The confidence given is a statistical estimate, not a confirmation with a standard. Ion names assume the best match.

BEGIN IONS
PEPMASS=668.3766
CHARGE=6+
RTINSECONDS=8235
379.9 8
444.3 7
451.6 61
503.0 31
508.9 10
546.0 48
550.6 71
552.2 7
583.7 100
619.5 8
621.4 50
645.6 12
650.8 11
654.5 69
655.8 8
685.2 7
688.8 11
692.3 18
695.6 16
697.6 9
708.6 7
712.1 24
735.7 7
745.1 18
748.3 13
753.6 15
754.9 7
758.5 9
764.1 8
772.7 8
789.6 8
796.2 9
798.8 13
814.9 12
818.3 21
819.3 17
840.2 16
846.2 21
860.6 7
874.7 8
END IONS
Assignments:
| m/z | ion |
|---|---|
| 451.6 | y1+ |
| 550.6 | y2+ |
| 697.6 | y3+ |
| 798.8 | y4+ |
| 695.6 | y9++ |
| 645.6 | b3+ |
| 753.6 | b8++ |
| 818.3 | b9++ |
| 874.7 | b10++ |
Top candidate: [TMTpro]-NIILEEGK[TMTpro]EILVGDVGQTVDDPYTTFVK[TMTpro] 90%
Calculated mass: 4004.2180 Da; Error: -0.5 ppm; Matched intensity: 28%; Cleavages seen: 9 of 27; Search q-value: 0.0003; Protein's organism: Mus musculus

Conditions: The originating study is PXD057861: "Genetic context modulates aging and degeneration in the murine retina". Sample species: Mus musculus. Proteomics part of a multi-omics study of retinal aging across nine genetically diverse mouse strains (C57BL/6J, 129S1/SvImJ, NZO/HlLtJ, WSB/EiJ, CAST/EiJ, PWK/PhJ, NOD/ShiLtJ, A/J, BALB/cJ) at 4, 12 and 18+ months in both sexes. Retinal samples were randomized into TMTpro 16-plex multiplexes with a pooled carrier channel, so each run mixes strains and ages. Sample details: material: retina; mixed conditions: nine mouse strains at 4, 12 and 18 months, both sexes, plus pooled carrier channel. Proteins were subjected to digestion with trypsin. These are CID spectra acquired on Orbitrap Eclipse. Fragments were measured at unit resolution, so match them within 0.5 m/z.